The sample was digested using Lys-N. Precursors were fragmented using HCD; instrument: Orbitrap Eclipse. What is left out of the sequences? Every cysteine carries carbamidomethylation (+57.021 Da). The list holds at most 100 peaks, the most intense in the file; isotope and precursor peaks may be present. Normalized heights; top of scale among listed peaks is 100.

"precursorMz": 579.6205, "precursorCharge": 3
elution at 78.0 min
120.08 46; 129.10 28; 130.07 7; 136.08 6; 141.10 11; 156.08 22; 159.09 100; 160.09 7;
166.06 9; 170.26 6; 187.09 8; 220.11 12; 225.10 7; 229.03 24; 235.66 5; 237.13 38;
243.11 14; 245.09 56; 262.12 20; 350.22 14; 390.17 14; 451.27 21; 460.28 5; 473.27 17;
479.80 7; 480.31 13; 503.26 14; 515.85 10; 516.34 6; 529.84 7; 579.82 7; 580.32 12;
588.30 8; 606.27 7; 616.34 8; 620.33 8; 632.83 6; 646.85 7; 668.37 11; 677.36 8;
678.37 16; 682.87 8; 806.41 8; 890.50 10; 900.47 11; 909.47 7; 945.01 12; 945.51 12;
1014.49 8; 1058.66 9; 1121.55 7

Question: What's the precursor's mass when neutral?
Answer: 1735.840 Da, i.e. (m/z − 1.00728) × 3.

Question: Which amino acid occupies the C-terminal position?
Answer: Histidine, H.

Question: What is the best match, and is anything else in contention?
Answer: KSTGVFQDEELLFSH 0.99

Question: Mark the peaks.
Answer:
120.08: Imm-F
156.08: y1
159.09: b3^2
225.10: y2-18
237.13: b5^2
243.11: y2
390.17: y3
473.27: b5
503.26: y4
616.34: y5
620.33: b6

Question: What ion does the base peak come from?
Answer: Assignment for m/z 159.09: b3^2, i.e. the first 3 residues (KST), charge 2+.

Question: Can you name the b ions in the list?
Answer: b3, b5 and b6.

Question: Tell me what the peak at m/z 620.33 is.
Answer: m/z 620.33 is labelled b6, which refers to the first 6 residues (KSTGVF), charge 1+.